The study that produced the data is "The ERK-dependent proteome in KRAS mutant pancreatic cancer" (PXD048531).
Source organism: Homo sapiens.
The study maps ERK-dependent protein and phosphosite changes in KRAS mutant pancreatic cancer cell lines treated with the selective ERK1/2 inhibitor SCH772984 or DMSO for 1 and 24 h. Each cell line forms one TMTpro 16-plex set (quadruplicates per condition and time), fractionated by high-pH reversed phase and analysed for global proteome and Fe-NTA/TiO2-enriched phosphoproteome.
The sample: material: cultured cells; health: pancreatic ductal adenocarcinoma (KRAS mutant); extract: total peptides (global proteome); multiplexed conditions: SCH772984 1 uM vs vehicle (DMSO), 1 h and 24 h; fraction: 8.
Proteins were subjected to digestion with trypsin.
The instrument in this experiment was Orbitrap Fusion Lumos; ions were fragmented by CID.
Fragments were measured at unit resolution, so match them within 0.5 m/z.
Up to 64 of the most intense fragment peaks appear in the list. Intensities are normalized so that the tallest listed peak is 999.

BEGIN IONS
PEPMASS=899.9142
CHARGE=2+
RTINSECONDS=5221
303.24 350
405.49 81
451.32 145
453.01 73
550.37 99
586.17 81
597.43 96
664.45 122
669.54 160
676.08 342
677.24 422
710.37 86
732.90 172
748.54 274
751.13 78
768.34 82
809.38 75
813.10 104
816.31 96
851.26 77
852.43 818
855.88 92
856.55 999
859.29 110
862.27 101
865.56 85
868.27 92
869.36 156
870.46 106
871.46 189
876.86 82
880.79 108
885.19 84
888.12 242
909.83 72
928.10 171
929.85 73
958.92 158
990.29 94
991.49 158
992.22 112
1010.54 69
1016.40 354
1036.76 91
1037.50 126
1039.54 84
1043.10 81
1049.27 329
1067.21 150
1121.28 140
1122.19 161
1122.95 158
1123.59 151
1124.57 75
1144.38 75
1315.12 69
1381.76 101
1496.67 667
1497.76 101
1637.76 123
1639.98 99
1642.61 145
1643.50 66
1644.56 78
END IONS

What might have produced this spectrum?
{"[TMTpro]-GFC[Carbamidomethyl]FLC[Carbamidomethyl]YEDQR": "secure, 99%"}

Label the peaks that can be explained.
m/z 1496.67: b9
m/z 303.24: y2
m/z 669.54: b3
m/z 1497.76: b9 isotope
m/z 1381.76: b8
m/z 816.31: b4
m/z 710.37: y5

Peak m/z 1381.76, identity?
m/z 1381.76 is b8: the first 8 residues (GFCFLCYE), charge 1+.